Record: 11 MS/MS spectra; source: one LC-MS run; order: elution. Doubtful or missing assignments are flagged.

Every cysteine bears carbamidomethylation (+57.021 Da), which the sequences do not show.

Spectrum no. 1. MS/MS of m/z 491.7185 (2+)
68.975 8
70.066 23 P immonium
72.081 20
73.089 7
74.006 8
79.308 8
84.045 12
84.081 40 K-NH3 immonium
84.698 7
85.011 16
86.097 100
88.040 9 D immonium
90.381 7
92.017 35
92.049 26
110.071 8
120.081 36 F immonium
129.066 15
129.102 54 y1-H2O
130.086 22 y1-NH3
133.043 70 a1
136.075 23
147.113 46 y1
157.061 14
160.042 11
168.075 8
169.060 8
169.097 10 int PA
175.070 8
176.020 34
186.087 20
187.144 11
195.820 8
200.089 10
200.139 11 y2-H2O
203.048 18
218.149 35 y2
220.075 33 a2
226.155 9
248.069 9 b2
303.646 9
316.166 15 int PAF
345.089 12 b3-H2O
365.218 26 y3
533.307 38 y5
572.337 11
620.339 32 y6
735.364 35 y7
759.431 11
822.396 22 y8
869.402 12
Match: CSDSPAFAK - 99%

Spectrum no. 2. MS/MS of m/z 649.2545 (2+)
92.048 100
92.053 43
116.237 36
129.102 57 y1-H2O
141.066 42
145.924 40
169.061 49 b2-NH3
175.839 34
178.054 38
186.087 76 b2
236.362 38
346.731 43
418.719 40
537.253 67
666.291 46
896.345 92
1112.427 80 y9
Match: GQVMSECEDDK - 60%

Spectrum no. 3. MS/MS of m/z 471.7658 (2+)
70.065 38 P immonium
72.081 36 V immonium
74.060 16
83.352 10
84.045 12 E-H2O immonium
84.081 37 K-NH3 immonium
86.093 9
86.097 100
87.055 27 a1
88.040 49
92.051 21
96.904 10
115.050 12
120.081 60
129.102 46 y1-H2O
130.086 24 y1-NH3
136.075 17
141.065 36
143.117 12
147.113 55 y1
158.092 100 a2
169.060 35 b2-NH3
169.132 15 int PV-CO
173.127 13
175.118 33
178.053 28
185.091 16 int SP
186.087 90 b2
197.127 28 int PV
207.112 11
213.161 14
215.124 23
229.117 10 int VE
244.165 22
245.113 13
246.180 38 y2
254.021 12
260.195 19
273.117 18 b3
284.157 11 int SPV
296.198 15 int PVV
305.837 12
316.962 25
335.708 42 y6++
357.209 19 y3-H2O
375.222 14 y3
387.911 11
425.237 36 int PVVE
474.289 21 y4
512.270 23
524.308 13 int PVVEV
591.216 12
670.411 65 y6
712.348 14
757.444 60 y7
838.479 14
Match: NASPVVEVK - 99%

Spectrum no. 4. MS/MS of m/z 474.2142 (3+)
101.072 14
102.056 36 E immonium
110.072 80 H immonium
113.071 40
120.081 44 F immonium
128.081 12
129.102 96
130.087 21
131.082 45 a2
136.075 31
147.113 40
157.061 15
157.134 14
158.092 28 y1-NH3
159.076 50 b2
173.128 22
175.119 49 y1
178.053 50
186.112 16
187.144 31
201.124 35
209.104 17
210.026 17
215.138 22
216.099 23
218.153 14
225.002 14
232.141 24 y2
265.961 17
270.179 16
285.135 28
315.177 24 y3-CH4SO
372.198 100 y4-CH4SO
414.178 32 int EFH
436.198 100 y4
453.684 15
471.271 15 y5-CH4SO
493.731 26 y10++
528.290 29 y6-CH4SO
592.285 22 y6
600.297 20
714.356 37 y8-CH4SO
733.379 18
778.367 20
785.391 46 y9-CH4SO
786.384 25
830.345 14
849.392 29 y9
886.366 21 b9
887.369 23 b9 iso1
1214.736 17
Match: GTEFHAGEGVGM(+15.99)GR - 99%

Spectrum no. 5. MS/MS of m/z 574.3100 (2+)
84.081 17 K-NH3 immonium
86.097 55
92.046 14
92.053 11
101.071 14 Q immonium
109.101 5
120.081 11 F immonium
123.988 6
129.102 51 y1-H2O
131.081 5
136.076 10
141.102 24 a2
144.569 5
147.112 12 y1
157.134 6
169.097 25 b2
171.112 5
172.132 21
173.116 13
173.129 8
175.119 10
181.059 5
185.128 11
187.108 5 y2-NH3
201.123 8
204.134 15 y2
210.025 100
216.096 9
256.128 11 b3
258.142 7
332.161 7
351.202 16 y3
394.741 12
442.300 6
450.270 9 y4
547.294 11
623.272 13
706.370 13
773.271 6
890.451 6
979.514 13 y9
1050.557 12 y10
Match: PASQSVQVFGK - 99%

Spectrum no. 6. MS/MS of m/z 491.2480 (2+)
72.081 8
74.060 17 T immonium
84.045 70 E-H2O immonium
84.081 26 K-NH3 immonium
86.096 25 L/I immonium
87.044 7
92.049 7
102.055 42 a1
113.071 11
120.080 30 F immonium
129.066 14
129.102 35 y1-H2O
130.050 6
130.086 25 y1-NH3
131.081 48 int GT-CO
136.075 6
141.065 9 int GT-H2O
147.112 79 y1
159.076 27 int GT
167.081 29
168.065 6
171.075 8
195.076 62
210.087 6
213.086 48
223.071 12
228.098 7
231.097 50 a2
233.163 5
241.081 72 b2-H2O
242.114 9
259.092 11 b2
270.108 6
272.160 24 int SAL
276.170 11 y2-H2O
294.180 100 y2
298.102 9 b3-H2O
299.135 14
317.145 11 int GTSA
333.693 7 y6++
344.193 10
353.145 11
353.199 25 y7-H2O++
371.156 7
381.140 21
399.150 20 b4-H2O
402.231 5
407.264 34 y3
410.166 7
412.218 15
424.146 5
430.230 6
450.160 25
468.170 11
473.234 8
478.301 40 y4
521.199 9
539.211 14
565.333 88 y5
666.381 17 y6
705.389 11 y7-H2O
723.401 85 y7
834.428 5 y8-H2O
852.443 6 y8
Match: EEGTSALFK - 99%

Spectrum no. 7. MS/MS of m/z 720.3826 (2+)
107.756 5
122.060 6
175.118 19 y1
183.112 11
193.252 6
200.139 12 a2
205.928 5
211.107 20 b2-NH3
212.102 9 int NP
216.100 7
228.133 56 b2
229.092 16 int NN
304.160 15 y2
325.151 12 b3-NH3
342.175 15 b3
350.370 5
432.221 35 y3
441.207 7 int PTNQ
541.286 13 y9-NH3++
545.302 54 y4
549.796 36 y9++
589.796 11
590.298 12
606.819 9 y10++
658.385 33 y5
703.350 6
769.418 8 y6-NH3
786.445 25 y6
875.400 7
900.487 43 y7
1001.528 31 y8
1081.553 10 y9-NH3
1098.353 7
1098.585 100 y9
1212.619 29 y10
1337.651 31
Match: LNNPTNQILQER - 99%

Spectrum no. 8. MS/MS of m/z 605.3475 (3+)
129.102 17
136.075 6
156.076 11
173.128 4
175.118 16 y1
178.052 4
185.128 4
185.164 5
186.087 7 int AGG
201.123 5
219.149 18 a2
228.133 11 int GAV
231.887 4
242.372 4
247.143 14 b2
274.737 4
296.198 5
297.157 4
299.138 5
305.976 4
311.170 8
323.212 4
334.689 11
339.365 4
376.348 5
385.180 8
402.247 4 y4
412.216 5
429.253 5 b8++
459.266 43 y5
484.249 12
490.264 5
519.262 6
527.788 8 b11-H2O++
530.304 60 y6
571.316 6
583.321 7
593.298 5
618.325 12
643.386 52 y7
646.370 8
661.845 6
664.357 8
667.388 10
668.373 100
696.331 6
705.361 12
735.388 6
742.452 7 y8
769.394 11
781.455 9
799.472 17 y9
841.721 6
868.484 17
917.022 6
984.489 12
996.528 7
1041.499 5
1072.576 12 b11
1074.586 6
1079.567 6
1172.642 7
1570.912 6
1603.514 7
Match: VFIKPASNGTGVIAGGAVR - 99%

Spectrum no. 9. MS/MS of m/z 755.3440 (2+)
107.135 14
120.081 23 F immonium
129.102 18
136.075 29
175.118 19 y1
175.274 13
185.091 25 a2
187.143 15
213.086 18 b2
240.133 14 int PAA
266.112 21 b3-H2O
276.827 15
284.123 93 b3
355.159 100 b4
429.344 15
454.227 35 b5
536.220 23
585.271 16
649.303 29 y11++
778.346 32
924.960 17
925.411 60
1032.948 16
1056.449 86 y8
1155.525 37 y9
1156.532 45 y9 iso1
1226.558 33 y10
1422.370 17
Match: DPAAVM(+15.99)FEINACR - 90%

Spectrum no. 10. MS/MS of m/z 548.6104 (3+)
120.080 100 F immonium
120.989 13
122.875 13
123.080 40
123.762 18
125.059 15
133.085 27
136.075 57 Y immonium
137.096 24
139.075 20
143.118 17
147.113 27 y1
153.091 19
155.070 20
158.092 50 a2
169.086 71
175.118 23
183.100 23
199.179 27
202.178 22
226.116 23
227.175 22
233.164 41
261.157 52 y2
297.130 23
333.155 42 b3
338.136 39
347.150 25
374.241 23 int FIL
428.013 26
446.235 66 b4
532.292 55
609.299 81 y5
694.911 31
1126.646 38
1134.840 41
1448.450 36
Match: NAFILFNSGAYANNK - 90%

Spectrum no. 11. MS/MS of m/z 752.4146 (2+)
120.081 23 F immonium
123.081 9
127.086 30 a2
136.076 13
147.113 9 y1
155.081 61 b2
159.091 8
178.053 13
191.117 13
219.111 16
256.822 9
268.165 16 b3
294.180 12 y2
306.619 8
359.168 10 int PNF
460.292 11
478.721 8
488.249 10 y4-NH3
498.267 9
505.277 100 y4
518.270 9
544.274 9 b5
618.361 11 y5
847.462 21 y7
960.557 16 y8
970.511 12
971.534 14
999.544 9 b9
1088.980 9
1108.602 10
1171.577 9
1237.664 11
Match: GPIEFITQIPNFK - 99%

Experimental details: Seawater sequentially filtered (10, 3, 0.2 µm); 0.2 µm filter proteins extracted, TCA precipitated, SDS-PAGE separated into 20 gel slices, in-gel trypsin digestion; label-free LC-MS/MS on Q Exactive. Sample details: organism: bacterioplankton community (unclassified bacteria); material: seawater, 0.2-3 µm filter fraction (free-living bacteria); setting: coastal North Sea, 1 m depth, spring phytoplankton bloom; time: sampling day 7; time of day: 9 pm (late); fraction: gel slice 20. Proteolysis was carried out with trypsin. Fragmentation by HCD; spectra measured on Q Exactive.